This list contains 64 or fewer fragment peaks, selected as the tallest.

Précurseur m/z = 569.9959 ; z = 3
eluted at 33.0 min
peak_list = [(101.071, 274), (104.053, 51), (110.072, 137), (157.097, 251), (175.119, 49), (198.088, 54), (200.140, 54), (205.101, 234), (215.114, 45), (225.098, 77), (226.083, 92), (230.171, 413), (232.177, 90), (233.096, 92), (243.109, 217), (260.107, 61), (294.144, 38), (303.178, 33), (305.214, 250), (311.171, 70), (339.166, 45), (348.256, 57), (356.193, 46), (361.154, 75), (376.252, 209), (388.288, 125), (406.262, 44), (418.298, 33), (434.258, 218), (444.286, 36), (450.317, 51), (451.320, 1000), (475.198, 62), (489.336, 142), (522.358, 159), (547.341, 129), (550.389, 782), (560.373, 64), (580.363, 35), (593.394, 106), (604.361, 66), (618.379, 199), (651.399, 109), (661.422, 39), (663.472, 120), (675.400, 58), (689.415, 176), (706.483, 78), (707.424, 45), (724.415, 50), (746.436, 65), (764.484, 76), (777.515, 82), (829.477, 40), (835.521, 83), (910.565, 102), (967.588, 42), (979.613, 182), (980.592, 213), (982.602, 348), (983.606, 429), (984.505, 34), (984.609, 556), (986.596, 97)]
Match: (tmtpro)-AVEAAM(ox)HQVK(tmtpro) (confidence 99%)
Mods: a TMTpro tag on the N-terminus, oxidation on M6 and a TMTpro tag on K10; Theoretical neutral mass: 1706.9635 Da; Intensity explained: 33%; Bonds covered: 6 of 9; Measured neutral mass: 1706.966 Da
Annotation:
101.071 → immonium Q
104.053 → immonium M
110.072 → immonium H
305.214 → tag ion
348.256 → a1
376.252 → b1
451.320 → y1
550.389 → y2
604.361 → b3
661.422 → y3-NH3
675.400 → b4
746.436 → b5
829.477 → b6-CH4SO

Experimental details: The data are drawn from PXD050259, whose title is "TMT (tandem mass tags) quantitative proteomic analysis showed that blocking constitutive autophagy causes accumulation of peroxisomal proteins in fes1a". Sample organism: Arabidopsis thaliana. Recorded for this sample: material: seedlings; medium: MS solid medium. Cleaved with trypsin. The instrument in this experiment was Q Exactive HF; ions were fragmented by HCD.